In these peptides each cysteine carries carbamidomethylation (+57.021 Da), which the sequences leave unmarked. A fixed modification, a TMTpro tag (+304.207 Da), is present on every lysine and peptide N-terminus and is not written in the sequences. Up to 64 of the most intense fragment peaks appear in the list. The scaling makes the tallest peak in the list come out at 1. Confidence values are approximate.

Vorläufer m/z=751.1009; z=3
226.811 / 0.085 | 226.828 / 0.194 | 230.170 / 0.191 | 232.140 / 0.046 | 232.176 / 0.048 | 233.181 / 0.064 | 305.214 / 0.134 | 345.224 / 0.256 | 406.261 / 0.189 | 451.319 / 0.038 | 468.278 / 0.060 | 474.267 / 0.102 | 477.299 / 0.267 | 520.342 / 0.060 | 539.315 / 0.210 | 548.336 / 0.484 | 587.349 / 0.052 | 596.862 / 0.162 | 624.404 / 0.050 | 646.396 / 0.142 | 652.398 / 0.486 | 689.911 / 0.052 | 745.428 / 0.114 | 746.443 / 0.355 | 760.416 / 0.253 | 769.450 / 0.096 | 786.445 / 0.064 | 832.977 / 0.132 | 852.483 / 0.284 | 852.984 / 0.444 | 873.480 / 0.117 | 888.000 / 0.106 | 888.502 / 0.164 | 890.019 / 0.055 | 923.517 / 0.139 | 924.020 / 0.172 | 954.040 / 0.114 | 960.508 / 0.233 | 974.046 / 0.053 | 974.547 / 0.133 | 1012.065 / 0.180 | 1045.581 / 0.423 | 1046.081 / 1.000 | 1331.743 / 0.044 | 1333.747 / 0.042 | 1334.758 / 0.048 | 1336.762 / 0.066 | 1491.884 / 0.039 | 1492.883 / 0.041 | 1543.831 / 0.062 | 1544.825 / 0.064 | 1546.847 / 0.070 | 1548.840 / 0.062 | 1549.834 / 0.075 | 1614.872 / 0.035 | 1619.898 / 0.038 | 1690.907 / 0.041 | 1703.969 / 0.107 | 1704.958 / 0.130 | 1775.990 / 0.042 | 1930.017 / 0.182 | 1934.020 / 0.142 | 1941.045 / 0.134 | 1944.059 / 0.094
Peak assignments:
| m/z | ion |
|---|---|
| 232.140 | y2 +GR |
| 345.224 | y3 +L |
| 474.267 | y4 +E |
| 587.349 | y5 +I |
| 786.445 | y7 +AQ |
| 873.480 | y8 +S |
| 960.508 | y9 +S |
| 1491.884 | y11 +KV |
| 746.443 | y11++ |
| 1703.969 | y13 +PD |
| 852.483 | y13++ |
| 888.000 | y14++ +A |
| 923.517 | y15++ +A |
| 406.261 | b1 +T |
| 477.299 | b2 +A |
| 548.336 | b3 +A |
| 760.416 | b5 +PD |
| 596.862 | b6++ +K |
| 646.396 | b7++ +V |
| 689.911 | b8++ +S |
| 832.977 | b11++ +SAQ |
| 954.040 | b13++ +IE |
| 520.342 | a3 |
| 745.428 | p-NH3+++ |
| 305.214 | tag ion |
| 852.984 | y13++ 13C |
| 888.502 | y14++ 13C |
| 924.020 | y15++ 13C |
| 1492.883 | y11 13C |
| 1704.958 | y13 13C |
Likeliest peptide: TAAPDKVSSAQIELGR
Reliability: near certain
PTMs: only the fixed ones | Formula: C85[13C]14H169N23[15N]4O31 | Mass error: -0.9 ppm | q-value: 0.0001 | From protein: CcpA protein (ccpA, Q6MPF1) | Species: Bdellovibrio bacteriovorus | Residues whose order the peaks leave open: P4-D5, A10-Q11, G15-R16

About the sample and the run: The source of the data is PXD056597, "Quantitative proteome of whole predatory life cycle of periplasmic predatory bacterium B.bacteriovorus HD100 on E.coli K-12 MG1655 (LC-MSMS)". The sample is from Bdellovibrio bacteriovorus HD100. Experimental condition: strain: HD100 and K-12 MG1655; material: cell pellet; genotype: wild type; medium: Ca/HEPES buffer. Proteins were proteolysed with trypsin. Source instrument: Orbitrap Fusion Lumos.